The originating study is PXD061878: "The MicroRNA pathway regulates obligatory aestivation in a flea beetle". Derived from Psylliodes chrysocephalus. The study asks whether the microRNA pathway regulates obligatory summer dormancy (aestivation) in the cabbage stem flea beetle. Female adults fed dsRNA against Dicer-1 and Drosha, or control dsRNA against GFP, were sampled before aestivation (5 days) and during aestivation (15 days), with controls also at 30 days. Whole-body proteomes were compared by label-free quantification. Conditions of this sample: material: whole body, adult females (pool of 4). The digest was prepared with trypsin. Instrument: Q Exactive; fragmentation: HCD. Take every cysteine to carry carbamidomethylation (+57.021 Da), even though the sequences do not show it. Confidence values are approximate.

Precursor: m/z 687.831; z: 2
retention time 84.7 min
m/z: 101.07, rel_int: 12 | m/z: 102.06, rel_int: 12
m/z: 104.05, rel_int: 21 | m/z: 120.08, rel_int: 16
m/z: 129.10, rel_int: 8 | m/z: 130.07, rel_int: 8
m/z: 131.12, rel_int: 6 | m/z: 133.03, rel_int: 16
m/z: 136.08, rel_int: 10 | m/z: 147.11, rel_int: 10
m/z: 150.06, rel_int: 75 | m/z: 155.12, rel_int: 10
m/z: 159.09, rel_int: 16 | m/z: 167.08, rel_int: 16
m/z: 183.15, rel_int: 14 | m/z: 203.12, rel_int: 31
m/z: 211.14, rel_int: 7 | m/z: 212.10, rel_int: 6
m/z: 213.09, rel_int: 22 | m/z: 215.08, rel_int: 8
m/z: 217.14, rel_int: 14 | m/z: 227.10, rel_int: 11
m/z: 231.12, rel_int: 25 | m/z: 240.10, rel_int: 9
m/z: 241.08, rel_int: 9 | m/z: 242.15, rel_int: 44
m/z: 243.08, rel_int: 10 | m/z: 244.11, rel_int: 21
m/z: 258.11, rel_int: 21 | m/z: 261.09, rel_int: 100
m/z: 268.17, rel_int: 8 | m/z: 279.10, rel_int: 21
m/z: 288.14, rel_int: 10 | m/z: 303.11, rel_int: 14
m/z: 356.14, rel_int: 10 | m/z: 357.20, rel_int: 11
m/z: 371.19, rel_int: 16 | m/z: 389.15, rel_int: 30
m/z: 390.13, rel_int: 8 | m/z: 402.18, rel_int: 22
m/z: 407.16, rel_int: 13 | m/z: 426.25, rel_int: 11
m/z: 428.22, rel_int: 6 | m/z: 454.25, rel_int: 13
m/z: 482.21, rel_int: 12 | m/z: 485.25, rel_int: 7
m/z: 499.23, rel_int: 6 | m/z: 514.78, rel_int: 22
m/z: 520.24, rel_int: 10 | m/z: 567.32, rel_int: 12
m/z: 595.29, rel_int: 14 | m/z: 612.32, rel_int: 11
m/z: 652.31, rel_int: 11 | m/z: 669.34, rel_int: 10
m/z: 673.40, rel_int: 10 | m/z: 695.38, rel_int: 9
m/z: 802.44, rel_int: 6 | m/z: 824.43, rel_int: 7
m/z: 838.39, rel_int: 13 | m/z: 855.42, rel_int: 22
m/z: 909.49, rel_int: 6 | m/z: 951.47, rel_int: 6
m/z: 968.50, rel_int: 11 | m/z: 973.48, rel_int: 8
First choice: VMGNPIGWLQEM - 0.99
Calculated mass: 1373.6472 Da
Cleavages seen: 10 of 11
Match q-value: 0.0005
Source protein: DRBM domain-containing protein (PSYICH_LOCUS886, A0A9P0G787)
Position in protein: 165-176
Species: Psylliodes chrysocephalus
Interpreted peaks:
m/z: 101.07, rel_int: 12, ann: Imm-Q | m/z: 102.06, rel_int: 12, ann: Imm-E
m/z: 104.05, rel_int: 21, ann: Imm-M | m/z: 120.08, rel_int: 16, ann: unassigned
m/z: 129.10, rel_int: 8, ann: unassigned | m/z: 130.07, rel_int: 8, ann: unassigned
m/z: 131.12, rel_int: 6, ann: unassigned | m/z: 133.03, rel_int: 16, ann: unassigned
m/z: 136.08, rel_int: 10, ann: unassigned | m/z: 147.11, rel_int: 10, ann: unassigned
m/z: 150.06, rel_int: 75, ann: y1 | m/z: 155.12, rel_int: 10, ann: unassigned
m/z: 159.09, rel_int: 16, ann: Imm-W | m/z: 167.08, rel_int: 16, ann: unassigned
m/z: 183.15, rel_int: 14, ann: int PI-CO | m/z: 203.12, rel_int: 31, ann: a2
m/z: 211.14, rel_int: 7, ann: int PI | m/z: 212.10, rel_int: 6, ann: int NP
m/z: 213.09, rel_int: 22, ann: unassigned | m/z: 215.08, rel_int: 8, ann: unassigned
m/z: 217.14, rel_int: 14, ann: unassigned | m/z: 227.10, rel_int: 11, ann: unassigned
m/z: 231.12, rel_int: 25, ann: b2 | m/z: 240.10, rel_int: 9, ann: int QE-H2O
m/z: 241.08, rel_int: 9, ann: unassigned | m/z: 242.15, rel_int: 44, ann: int LQ
m/z: 243.08, rel_int: 10, ann: unassigned | m/z: 244.11, rel_int: 21, ann: int GW
m/z: 258.11, rel_int: 21, ann: int QE | m/z: 261.09, rel_int: 100, ann: y2-H2O
m/z: 268.17, rel_int: 8, ann: int PIG | m/z: 279.10, rel_int: 21, ann: y2
m/z: 288.14, rel_int: 10, ann: b3 | m/z: 303.11, rel_int: 14, ann: int MGN
m/z: 356.14, rel_int: 10, ann: unassigned | m/z: 357.20, rel_int: 11, ann: unassigned
m/z: 371.19, rel_int: 16, ann: int LQE | m/z: 389.15, rel_int: 30, ann: y3-H2O
m/z: 390.13, rel_int: 8, ann: y3-NH3 | m/z: 402.18, rel_int: 22, ann: b4
m/z: 407.16, rel_int: 13, ann: y3 | m/z: 426.25, rel_int: 11, ann: unassigned
m/z: 428.22, rel_int: 6, ann: unassigned | m/z: 454.25, rel_int: 13, ann: unassigned
m/z: 482.21, rel_int: 12, ann: b5-NH3 | m/z: 485.25, rel_int: 7, ann: int GWLQ
m/z: 499.23, rel_int: 6, ann: b5 | m/z: 514.78, rel_int: 22, ann: unassigned
m/z: 520.24, rel_int: 10, ann: y4 | m/z: 567.32, rel_int: 12, ann: unassigned
m/z: 595.29, rel_int: 14, ann: b6-NH3 | m/z: 612.32, rel_int: 11, ann: b6
m/z: 652.31, rel_int: 11, ann: b7-NH3 | m/z: 669.34, rel_int: 10, ann: b7
m/z: 673.40, rel_int: 10, ann: unassigned | m/z: 695.38, rel_int: 9, ann: int PIGWLQ
m/z: 802.44, rel_int: 6, ann: unassigned | m/z: 824.43, rel_int: 7, ann: unassigned
m/z: 838.39, rel_int: 13, ann: b8-NH3 | m/z: 855.42, rel_int: 22, ann: b8
m/z: 909.49, rel_int: 6, ann: unassigned | m/z: 951.47, rel_int: 6, ann: b9-NH3
m/z: 968.50, rel_int: 11, ann: b9 | m/z: 973.48, rel_int: 8, ann: y8